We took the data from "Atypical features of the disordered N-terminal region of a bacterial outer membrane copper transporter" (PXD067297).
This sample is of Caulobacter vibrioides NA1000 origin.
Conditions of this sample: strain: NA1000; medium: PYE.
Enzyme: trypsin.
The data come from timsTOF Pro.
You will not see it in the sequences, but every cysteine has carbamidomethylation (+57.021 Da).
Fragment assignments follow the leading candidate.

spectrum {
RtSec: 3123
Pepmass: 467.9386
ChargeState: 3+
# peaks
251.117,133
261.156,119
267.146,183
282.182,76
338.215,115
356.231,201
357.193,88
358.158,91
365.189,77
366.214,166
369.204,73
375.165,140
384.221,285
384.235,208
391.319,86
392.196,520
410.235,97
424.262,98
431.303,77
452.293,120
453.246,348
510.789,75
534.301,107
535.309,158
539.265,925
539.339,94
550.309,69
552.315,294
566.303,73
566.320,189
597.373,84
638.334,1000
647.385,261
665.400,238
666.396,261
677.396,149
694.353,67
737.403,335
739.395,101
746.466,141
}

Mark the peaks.
261.156 y2; 392.196 y3; 539.265 y4; 638.334 y5; 737.403 y6; 369.204 y6^2; 384.221 b4; 552.315 b6; 665.400 b7; 267.146 b3-18; 366.214 b4-18; 534.301 b6-18; 647.385 b7-18; 356.231 a4; 282.182 internal PAL

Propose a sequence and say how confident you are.
1) QVGVPALVVFMNK - fairly confident

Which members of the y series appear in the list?
y2, y3, y4, y5 and y6.

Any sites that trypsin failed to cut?
Missed cleavages: none.

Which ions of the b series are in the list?
b4, b6 and b7.